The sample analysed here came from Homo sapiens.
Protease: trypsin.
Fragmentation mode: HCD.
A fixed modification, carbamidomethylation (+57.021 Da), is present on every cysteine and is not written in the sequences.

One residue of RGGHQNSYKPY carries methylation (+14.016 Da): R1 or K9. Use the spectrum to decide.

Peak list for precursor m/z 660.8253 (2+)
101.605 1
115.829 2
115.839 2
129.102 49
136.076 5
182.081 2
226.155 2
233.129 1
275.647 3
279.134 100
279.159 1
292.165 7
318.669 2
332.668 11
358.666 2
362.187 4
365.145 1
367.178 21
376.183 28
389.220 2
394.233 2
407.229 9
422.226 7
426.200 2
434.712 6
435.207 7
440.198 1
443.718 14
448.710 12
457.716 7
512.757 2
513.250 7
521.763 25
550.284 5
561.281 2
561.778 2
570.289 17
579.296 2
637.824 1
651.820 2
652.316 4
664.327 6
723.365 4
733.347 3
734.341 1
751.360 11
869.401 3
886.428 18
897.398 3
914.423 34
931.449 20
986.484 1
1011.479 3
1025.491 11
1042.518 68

b6++ at 332.668, b7++ at 376.183 and b8 at 914.423 can be matched with the modification on R1, but not with it on K9. The modification is located at R1, i.e. R[Methyl]GGHQNSYKPY.

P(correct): 0.99
Explained peaks:
m/z 279.134: y2
m/z 1042.518: b9
m/z 914.423: b8
m/z 376.183: b7++
m/z 521.763: b9++
m/z 367.178: b7-H2O++
m/z 886.428: a8
m/z 570.289: y4
m/z 448.710: b8-H2O++
m/z 332.668: b6++
m/z 751.360: b7
m/z 1025.491: b9-NH3
m/z 407.229: y3
m/z 422.226: b4
m/z 457.716: b8++
m/z 292.165: internal YK
m/z 513.250: b9-NH3++
m/z 664.327: b6
m/z 136.076: imm(Y)
m/z 550.284: b5
m/z 652.316: p-NH3++
m/z 723.365: a7
m/z 897.398: b8-NH3
m/z 275.647: b5++
m/z 733.347: b7-H2O
m/z 561.778: b10-NH3++
m/z 226.155: internal KP
m/z 561.281: b10-H2O++
m/z 651.820: p-H2O++
m/z 512.757: b9-H2O++
m/z 394.233: a4
m/z 182.081: y1
m/z 389.220: y3-H2O
m/z 365.145: internal NSY